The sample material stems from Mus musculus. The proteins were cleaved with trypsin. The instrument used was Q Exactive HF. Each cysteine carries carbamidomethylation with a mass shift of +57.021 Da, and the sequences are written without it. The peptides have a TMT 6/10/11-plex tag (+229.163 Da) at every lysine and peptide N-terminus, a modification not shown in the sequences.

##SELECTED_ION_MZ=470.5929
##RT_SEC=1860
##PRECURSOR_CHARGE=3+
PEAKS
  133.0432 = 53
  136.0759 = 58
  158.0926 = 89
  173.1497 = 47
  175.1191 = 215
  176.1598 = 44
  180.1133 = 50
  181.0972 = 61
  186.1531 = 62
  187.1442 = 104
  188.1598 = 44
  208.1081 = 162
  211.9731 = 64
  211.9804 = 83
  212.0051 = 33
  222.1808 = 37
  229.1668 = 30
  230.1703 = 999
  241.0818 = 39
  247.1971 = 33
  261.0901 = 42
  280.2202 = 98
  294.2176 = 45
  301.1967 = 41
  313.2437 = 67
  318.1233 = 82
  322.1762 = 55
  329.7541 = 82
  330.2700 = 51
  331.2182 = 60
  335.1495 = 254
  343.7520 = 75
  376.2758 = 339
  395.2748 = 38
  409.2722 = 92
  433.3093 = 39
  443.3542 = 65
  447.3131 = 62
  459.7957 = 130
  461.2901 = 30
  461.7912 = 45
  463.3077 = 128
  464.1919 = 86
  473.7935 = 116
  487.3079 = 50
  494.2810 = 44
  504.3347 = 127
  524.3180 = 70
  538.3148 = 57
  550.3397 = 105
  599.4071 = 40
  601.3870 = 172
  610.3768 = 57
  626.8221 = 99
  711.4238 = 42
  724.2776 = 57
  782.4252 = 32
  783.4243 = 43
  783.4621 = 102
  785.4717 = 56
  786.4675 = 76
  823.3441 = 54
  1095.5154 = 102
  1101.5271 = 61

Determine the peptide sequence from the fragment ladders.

Precursor record: m/z 470.5929 | charge 3+ | neutral mass 1408.757 Da.

From a start of water plus a proton (19.018), the y ions read from the C-terminal end:
y1 175.1191: +156.1013 = R
y2 335.1495: +160.0304 = C(+57.02)
y3 464.1919: +129.0424 = E
y5 724.2776: +260.0857 = a gap that fits E + M (order open)
y6 823.3441: +99.0665 = V
From: last y ion; to: whole peptide (MH+); difference: 586.42 = K(+229.16) with the terminal +229.16

Reading, N- to C-terminus: KV<gap 260.0857>ECR (unresolved stretches are given as masses).

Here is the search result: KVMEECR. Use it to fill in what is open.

ME accounts for the 260.0857 gap (calc. 260.083).
Calculated mass 1408.757 Da; observed 1408.757 Da.

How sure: 99%
Explained peaks: 133.0432 = C(cam) immonium | 158.0926 = y(1)-NH3 | 175.1191 = y(1) | 230.1703 = cleaved tag | 294.2176 = b(1)(2+) | 318.1233 = y(2)-NH3 | 335.1495 = y(2) | 343.7520 = b(2)(2+) | 409.2722 = b(3)(2+) | 464.1919 = y(3) | 473.7935 = b(4)(2+) | 538.3148 = b(5)(2+) | 724.2776 = y(5) | 823.3441 = y(6)